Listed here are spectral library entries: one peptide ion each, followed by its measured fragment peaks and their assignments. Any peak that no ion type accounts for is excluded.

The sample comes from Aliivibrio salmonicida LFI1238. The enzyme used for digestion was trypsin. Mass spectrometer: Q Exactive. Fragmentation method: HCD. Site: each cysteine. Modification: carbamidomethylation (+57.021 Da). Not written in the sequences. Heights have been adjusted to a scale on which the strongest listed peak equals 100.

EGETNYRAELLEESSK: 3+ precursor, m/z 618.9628
129.102 63 y1-H2O
130.086 20 y1-NH3
136.076 14 imm. Y
147.113 45 y1
159.076 12 a2
169.061 60 b2-H2O
187.071 19 b2
201.087 11 internal AE
215.139 11 internal EL-CO
216.098 17 internal TN
216.134 15 y2-H2O
234.145 53 y2
243.134 18 internal EL
298.103 35 b3-H2O
321.177 70 y3
399.149 24 b4-H2O
432.208 22 y4-H2O
450.219 52 y4
520.251 14 internal YRAE
561.250 21 y5-H2O
579.262 100 y5
581.309 38 y10²⁺
662.841 90 y11²⁺
692.346 85 y6
711.350 12 y12-NH3²⁺
719.861 76 y12²⁺
761.877 14 y13-NH3²⁺
770.386 64 y13²⁺
805.429 44 y7
832.356 11 b7-H2O
834.907 14 y14²⁺
863.417 22 y15²⁺
903.392 11 b8-H2O
1032.438 50 b9-H2O
1145.520 23 b10-H2O
Confidence: very high

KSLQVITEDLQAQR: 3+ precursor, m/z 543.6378
173.128 16 internal SL-CO
175.119 58 y1
200.103 9 internal QA
201.123 31 internal SL
203.102 21 internal TE-CO
215.139 11 internal IT
228.134 9 internal QV
231.097 22 internal TE
242.150 17 internal LQ
245.077 9 internal ED
286.151 18 y2-NH3
303.177 26 y2
329.182 14 internal SLQ
341.218 13 internal LQV
346.124 27 internal TED
357.191 8 y3-NH3
374.214 100 y3
440.250 10 b4-NH3
457.277 20 b4
459.211 8 internal ITED
484.262 14 y4-H2O
485.245 27 y4-NH3
502.273 99 y4
528.351 14 a5
539.316 16 b5-NH3
556.345 79 b5
615.358 50 y5
669.429 33 b6
730.383 55 y6
752.466 9 b7-H2O
770.477 9 b7
859.426 26 y7
960.475 46 y8
1014.545 37 b9
Confidence: very high

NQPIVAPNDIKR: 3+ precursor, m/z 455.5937
101.071 4 imm. Q
175.119 30 y1
200.139 100 y3-NH3²⁺
226.082 25 b2-NH3
243.109 17 b2
303.213 7 y2
310.212 16 internal PIV
327.130 4 internal PND
371.714 32 y6²⁺
381.249 6 internal PIVA
407.232 10 y7²⁺
416.298 7 y3
561.834 5 y10²⁺
645.367 5 y5
742.420 29 y6
813.456 21 y7
912.526 25 y8
Confidence: very high

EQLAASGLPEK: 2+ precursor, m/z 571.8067
84.045 24 imm. E-H2O
84.081 19 imm. K-NH3
86.097 100 imm. L/I
101.071 4 imm. Q
102.055 18 a1
129.102 30 y1-H2O
130.086 11 y1-NH3
147.113 19 y1
157.133 5 internal LA-CO
185.128 6 internal LA
199.108 6 internal PE-CO
227.102 14 internal PE
230.113 3 a2
240.098 48 b2-H2O
241.082 8 b2-NH3
258.108 31 b2
258.145 6 y2-H2O
276.155 5 y2
353.181 35 b3-H2O
355.197 8 y3-H2O
371.193 4 b3
373.208 70 y3
424.218 13 b4-H2O
495.256 3 b5-H2O
543.314 6 y5
630.345 16 y6
701.382 21 y7
772.418 18 y8
885.500 11 y9
Confidence: very high

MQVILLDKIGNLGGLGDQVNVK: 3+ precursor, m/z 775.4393
185.165 8 internal VI-CO
199.181 11 internal IL-CO
200.139 8 internal QV-CO
213.160 13 internal VI
216.134 5 internal DK-CO
227.175 12 internal IL
228.134 10 internal QV
243.080 19 b2-NH3
244.128 11 internal DK
246.181 5 y2
260.106 100 b2
326.244 10 internal VIL
342.203 6 internal LLD
357.213 6 internal LDK
359.175 47 b3
360.224 17 y3
459.293 7 y4
470.297 7 internal LLDK
472.259 9 b4
587.352 11 y5
756.431 6 y15²⁺
759.399 22 y7
870.488 5 y17²⁺
929.506 10 y9
986.526 30 y10
1270.676 21 y13
1383.760 9 y14
Confidence: very high

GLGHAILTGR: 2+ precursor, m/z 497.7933
74.061 7 imm. T
86.097 57 imm. L/I
110.072 100 imm. H
112.087 6 imm. R-NH3
143.118 58 a2
158.092 12 y1-NH3
167.093 42 internal GH-CO
171.113 20 b2
175.119 23 y1
181.108 8 internal HA-CO
195.088 48 internal GH
209.103 21 internal HA
215.114 5 y2-NH3
228.134 4 b3
232.140 8 y2
266.125 22 internal GHA
316.161 7 y3-NH3
333.188 17 y3
337.198 34 a4
365.193 19 b4
379.209 5 internal LGHA
384.229 46 y7²⁺
408.235 14 a5
412.740 32 y8²⁺
436.230 20 b5
446.272 36 y4
469.282 4 y9²⁺
488.787 8 precursor-H2O²⁺
521.319 4 a6
549.314 7 b6
559.356 61 y5
630.393 84 y6
767.452 5 y7
824.473 11 y8
Confidence: very high